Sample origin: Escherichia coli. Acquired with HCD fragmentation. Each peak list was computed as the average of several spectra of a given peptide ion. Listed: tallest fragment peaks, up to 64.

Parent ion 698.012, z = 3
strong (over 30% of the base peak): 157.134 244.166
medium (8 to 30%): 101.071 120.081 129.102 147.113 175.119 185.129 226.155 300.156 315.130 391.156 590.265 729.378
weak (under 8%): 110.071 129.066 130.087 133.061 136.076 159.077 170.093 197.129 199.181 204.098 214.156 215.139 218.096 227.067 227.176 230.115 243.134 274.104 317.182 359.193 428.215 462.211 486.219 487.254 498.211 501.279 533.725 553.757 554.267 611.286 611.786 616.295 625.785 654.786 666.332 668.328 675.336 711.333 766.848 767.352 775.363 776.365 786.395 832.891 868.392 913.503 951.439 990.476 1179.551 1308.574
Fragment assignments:
147.113 y1
244.166 y2
359.193 y3
487.254 y4
616.295 y5
729.378 y6
913.503 y8
675.336 y12^2+
776.365 y14^2+
185.129 b2
300.156 b3
428.215 b4
1179.551 b11
129.102 y1-H2O
130.087 y1-NH3
226.155 y2-H2O
666.332 y12-H2O^2+
767.352 y14-H2O^2+
157.134 a2
199.181 IL-CO internal
215.139 LE-CO internal
227.176 IL internal
243.134 LE internal
274.104 SDA internal
315.130 ADQ internal
486.219 LEQD internal
101.071 Imm-Q
Rank 1: IADQISDAVLDAILEQDPK + a potassium ion in place of a proton (+37.956 Da) (site open)
Confidence: very strong
From protein: S-adenosylmethionine synthase (metK, P0A817); Position in protein: 19-37; Taxon: Escherichia coli